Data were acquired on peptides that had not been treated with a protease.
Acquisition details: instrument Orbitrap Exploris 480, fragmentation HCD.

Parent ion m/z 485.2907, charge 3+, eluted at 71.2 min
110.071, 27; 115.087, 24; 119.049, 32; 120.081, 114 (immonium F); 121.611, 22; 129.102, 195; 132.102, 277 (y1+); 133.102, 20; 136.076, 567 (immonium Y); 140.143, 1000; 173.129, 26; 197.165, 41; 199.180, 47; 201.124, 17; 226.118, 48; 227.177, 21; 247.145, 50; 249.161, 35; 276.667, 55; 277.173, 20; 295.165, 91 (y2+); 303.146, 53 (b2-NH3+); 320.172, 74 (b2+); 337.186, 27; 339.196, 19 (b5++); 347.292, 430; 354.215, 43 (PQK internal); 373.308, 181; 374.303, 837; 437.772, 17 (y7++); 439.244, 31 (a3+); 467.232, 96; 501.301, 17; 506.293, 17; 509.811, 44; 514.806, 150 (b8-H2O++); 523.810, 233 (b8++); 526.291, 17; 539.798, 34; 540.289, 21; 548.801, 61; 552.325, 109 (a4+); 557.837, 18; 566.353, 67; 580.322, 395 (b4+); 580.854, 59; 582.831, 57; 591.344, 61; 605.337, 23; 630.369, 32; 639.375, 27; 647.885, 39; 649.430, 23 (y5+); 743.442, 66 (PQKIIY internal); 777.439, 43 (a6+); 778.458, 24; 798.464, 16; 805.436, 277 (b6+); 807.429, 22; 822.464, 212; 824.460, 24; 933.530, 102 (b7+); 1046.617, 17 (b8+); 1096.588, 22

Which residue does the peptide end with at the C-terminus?
Leucine or isoleucine, L/I.

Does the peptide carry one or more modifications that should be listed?
No, none.

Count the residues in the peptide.
Its length is 11 residues.

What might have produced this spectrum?
YRFLPQKIIYL
P(correct): 99%

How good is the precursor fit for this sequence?
Calculated m/z 485.2904 implies an error of +0.7 ppm.

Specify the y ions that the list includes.
y1, y2, y5 and y7.

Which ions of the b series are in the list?
b2, b4, b5, b6, b7 and b8.

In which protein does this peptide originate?
Proteasome activator complex subunit 2 (PSME2, Q9UL46, Homo sapiens), residues 33 to 43.